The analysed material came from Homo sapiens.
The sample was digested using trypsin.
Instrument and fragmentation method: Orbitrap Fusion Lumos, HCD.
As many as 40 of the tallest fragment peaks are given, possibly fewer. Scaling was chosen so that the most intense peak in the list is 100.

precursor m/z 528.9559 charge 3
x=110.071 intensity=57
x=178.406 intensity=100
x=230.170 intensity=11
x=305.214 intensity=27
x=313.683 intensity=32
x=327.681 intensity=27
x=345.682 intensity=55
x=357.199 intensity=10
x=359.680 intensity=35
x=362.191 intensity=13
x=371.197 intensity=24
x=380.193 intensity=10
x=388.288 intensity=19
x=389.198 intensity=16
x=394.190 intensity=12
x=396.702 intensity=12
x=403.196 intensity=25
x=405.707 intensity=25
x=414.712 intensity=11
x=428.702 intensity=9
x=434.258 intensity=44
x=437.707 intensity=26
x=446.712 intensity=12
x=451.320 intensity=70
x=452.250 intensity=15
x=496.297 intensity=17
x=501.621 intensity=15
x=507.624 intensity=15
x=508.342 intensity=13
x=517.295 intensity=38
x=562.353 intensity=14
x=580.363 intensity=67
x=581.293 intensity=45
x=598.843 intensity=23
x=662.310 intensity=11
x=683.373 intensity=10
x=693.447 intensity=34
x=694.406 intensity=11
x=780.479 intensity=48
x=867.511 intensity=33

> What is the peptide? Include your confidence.
[TMTpro]-EM[Oxidation]HSSLEK[TMTpro]
P(correct): 99%
Close rivals: none close

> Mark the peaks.
110.071 -> immonium H, 305.214 -> tag ion, 359.680 -> b3^2, 394.190 -> b4-H2O^2, 403.196 -> b4^2, 434.258 -> b1, 437.707 -> b5-H2O^2, 446.712 -> b5^2, 451.320 -> y1, 507.624 -> parent-CH4SO^3, 517.295 -> b2-CH4SO, 562.353 -> y2-H2O, 580.363 -> y2, 581.293 -> b2, 693.447 -> y3, 780.479 -> y4, 867.511 -> y5

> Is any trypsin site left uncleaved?
No missed sites.

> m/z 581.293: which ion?
Ion: b2. m/z: 581.293. Corresponds to the first 2 residues (EM), charge 1+.